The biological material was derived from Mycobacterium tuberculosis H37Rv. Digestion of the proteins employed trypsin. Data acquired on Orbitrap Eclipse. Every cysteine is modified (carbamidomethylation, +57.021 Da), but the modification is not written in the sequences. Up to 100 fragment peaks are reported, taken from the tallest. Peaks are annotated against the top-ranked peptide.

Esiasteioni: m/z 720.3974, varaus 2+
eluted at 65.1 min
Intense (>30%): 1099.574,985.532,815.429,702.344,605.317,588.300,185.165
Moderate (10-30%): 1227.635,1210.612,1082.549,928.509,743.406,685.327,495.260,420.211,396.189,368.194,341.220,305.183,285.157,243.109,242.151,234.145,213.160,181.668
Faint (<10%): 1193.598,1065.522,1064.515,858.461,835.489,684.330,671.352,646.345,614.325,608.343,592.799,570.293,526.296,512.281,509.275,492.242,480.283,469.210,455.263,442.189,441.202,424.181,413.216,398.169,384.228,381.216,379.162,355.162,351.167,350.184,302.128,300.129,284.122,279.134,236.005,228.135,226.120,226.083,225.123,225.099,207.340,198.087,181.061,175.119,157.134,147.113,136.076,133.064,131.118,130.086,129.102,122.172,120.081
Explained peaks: 147.113 = y1; 234.145 = y2; 305.183 = y3; 420.211 = y4; 588.300 = y6; 702.344 = y7; 815.429 = y8; 928.509 = y9; 985.532 = y10; 1099.574 = y11; 1227.635 = y12; 614.325 = y12^2+; 213.160 = b2; 341.220 = b3; 455.263 = b4; 512.281 = b5; 129.102 = y1-H2O; 130.086 = y1-NH3; 570.293 = y6-H2O; 684.330 = y7-H2O; 1082.549 = y11-NH3; 1210.612 = y12-NH3; 605.317 = y12-H2O^2+; 495.260 = b5-NH3; 608.343 = b6-NH3; 185.165 = a2; 228.135 = int IN; 242.151 = int LQ; 243.109 = int QN; 284.122 = int PAD; 285.157 = int NGL; 300.129 = int QNG; 355.162 = int PADA; 398.169 = int NPAD; 413.216 = int LQNG
Possible identities:
#1 VLQNGLINPADASK, probability 0.99
PTMs: none
Calculated mass: 1438.7780 Da
Precursor mass error: +1.6 ppm
Bond coverage: 11 of 13
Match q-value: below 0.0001
Protein: Trehalose monomycolate exporter MmpL3 (mmpL3, P9WJV5)
Taxon: Mycobacterium tuberculosis